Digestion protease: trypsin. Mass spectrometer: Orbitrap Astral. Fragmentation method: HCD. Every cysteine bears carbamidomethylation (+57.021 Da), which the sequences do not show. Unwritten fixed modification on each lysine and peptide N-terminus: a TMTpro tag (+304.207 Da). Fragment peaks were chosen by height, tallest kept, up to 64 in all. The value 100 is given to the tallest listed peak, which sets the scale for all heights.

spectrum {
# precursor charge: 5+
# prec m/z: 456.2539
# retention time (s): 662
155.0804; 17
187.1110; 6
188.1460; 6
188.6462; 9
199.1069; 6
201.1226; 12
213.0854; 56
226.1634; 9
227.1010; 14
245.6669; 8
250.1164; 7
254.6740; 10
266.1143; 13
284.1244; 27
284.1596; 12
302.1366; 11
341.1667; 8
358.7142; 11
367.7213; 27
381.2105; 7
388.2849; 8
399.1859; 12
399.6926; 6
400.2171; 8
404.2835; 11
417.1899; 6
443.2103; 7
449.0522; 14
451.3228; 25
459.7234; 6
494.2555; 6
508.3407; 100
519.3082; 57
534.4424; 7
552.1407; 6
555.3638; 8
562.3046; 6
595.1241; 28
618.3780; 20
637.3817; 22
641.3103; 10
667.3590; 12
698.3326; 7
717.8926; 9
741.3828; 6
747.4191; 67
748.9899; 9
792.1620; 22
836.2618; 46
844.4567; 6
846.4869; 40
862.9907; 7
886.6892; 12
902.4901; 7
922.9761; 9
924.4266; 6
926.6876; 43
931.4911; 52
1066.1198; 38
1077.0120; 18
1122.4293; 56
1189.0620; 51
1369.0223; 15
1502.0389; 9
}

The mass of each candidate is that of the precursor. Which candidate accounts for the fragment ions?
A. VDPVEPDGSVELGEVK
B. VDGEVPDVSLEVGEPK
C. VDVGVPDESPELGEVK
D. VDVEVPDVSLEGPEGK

D

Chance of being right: 99%
Ions assigned:
y2	508.3407
b4	747.4191
b2	519.3082
b5	846.4869
y4^2	367.7213
int. EGP	284.1244
y1	451.3228
y3	637.3817
b3	618.3780
int. EGP-18	266.1143
int. PDVS	399.1859
y4-18^2	358.7142
b1	404.2835
int. DVS	302.1366
y2^2	254.6740
int. PDVSLE	641.3103
y1^2	226.1634
y6-18	902.4901
int. DVEV	443.2103